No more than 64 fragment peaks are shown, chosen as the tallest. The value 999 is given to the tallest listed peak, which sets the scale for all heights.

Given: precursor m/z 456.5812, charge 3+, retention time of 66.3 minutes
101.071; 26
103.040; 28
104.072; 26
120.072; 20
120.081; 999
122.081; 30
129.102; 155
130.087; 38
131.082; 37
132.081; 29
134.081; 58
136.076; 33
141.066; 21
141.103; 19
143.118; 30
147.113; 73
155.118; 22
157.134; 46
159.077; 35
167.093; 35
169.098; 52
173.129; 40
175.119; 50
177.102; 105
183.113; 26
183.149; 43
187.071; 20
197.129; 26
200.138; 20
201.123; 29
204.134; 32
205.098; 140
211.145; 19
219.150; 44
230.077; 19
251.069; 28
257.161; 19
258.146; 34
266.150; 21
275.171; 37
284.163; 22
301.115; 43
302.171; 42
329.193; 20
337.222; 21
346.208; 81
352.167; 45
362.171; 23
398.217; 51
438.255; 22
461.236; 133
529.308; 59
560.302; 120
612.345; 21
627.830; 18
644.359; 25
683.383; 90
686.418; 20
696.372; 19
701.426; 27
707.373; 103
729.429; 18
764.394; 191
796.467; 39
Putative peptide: ISANDAIATLH[Carbamidomethyl]GK, probability 0.40 or anything else, probability 0.60
Assigned peaks: 129.102 [y1-H2O]; 130.087 [y1-NH3]; 147.113 [y1]; 173.129 [a2]; 183.113 [b2-H2O]; 201.123 [b2]; 204.134 [y2]; 398.217 [y3]; 612.345 [y5]; 627.830 [y12^2]; 683.383 [y6]; 796.467 [y7]

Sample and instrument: The biological source of the sample is Homo sapiens. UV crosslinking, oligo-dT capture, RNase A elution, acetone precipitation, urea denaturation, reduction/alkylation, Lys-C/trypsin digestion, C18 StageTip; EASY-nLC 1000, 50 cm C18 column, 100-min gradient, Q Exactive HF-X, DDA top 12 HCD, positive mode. Sample details: material: CD4+ T helper cells (TH0 culture); treatment: UV crosslinking; extract: oligo-dT RNA interactome capture eluate, RNase treated. Proteins were digested with trypsin. Spectra were acquired by HCD fragmentation.